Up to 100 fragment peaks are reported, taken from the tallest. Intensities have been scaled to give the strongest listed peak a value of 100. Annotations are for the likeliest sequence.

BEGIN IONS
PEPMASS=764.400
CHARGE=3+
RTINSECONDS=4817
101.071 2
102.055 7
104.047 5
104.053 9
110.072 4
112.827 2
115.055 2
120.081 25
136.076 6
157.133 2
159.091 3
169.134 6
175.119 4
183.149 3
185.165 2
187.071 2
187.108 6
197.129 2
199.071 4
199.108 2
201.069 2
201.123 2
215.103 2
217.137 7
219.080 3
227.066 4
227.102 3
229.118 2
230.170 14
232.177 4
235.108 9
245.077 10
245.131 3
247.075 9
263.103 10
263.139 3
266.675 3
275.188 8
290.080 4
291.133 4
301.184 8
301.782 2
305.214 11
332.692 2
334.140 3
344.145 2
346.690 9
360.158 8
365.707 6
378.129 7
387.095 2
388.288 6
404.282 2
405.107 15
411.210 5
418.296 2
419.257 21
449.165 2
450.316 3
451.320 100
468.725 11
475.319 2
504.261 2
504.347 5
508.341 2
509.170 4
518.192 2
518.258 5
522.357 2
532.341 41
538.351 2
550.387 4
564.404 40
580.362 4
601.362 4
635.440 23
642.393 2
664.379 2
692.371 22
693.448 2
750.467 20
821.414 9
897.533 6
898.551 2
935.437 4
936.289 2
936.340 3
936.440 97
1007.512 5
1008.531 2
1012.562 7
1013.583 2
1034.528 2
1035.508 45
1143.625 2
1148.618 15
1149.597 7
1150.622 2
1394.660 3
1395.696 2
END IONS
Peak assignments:
- 451.320: y1
- 564.404: y2
- 635.440: y3
- 750.467: y4
- 897.533: y5
- 1012.562: y6
- 419.257: b1
- 532.341: b2
- 692.371: b3
- 821.414: b4
- 936.440: b5
- 1035.508: b6
- 1394.660: b9
- 504.347: a2
- 664.379: a3
- 1007.512: a6
- 187.071: int. DA
- 187.108: int. DV-CO
- 215.103: int. DV
- 217.137: int. LM-CO
- 219.080: int. MD-CO
- 227.066: int. ED-H2O
- 235.108: int. DF-CO
- 245.077: int. ED
- 245.131: int. LM
- 247.075: int. MD
- 263.103: int. DF
- 290.080: int. C[+57.0215]E
- 334.140: int. FDA
- 344.145: int. EDV
- 360.158: int. LMD
- 378.129: int. DFD
- 387.095: int. C[+57.0215]ED-H2O
- 405.107: int. C[+57.0215]ED
- 449.165: int. DFDA
- 509.170: int. MDFD
- 518.192: int. IC[+57.0215]ED
- 102.055: Imm-E
- 104.053: Imm-M
- 120.081: Imm-F
- 305.214: whole tag
Leading candidate: [+304.2071]-NIC[+57.0215]EDVLMDFDALK[+304.2071]
Confidence: very high, 99%
Alternative assignments: nothing close
Modified residues: a TMTpro tag on the N-terminus, carbamidomethylation on C3 and a TMTpro tag on K14; Share of listed intensity explained: 73%; Bond coverage: 12 of 13; From protein: NADH dehydrogenase [ubiquinone] flavoprotein 1, mitochondrial (At5g08530, Q9FNN5); Location: 353-366; Organism: Arabidopsis thaliana

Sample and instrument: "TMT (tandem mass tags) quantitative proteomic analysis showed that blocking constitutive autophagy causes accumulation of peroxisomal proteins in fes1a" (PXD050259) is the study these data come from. Source species: Arabidopsis thaliana. Conditions of this sample: material: seedlings; medium: MS solid medium. Cleavage enzyme: trypsin. Acquisition: HCD on Q Exactive HF.